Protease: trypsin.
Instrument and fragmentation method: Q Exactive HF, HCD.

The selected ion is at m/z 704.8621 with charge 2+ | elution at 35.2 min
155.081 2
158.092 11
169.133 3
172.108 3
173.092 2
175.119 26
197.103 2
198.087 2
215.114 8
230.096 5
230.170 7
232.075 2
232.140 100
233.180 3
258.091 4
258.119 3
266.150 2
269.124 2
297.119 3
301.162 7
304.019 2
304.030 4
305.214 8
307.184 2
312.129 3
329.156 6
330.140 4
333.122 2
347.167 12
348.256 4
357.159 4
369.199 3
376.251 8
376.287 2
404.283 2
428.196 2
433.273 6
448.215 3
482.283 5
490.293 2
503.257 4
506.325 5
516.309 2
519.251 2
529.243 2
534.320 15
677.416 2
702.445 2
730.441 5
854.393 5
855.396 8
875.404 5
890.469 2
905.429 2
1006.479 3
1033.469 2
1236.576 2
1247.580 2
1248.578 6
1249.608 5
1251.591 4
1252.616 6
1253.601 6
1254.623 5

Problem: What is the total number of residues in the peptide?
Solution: Residues: 11.

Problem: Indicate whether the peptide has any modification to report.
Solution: Yes. Reportable: a TMTpro tag on the N-terminus, carbamidomethylation on C6 and deamidation on N9.

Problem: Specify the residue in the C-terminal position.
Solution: R = arginine.

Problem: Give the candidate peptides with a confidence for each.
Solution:
1) (tmtpro)-AGTPVC(cam)ATN(deam)GR, 0.99

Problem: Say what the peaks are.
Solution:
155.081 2 int. AT-18
158.092 11 y1-17
169.133 3 n/a
172.108 3 n/a
173.092 2 int. AT
175.119 26 y1
197.103 2 n/a
198.087 2 n/a
215.114 8 y2-17
230.096 5 n/a
230.170 7 n/a
232.075 2 int. C(cam)A
232.140 100 y2
233.180 3 n/a
258.091 4 n/a
258.119 3 n/a
266.150 2 n/a
269.124 2 n/a
297.119 3 n/a
301.162 7 n/a
304.019 2 n/a
304.030 4 n/a
305.214 8 intact tag
307.184 2 n/a
312.129 3 n/a
329.156 6 y3-18
330.140 4 y3-17
333.122 2 int. C(cam)AT
347.167 12 y3
348.256 4 a1
357.159 4 int. PVC(cam)
369.199 3 n/a
376.251 8 b1
376.287 2 n/a
404.283 2 n/a
428.196 2 int. PVC(cam)A
433.273 6 b2
448.215 3 y4
482.283 5 n/a
490.293 2 n/a
503.257 4 n/a
506.325 5 a3
516.309 2 b3-18
519.251 2 y5
529.243 2 int. PVC(cam)AT
534.320 15 b3
677.416 2 n/a
702.445 2 a5
730.441 5 b5
854.393 5 n/a
855.396 8 n/a
875.404 5 y8
890.469 2 b6
905.429 2 n/a
1006.479 3 n/a
1033.469 2 y10
1236.576 2 n/a
1247.580 2 n/a
1248.578 6 n/a
1249.608 5 n/a
1251.591 4 n/a
1252.616 6 n/a
1253.601 6 n/a
1254.623 5 n/a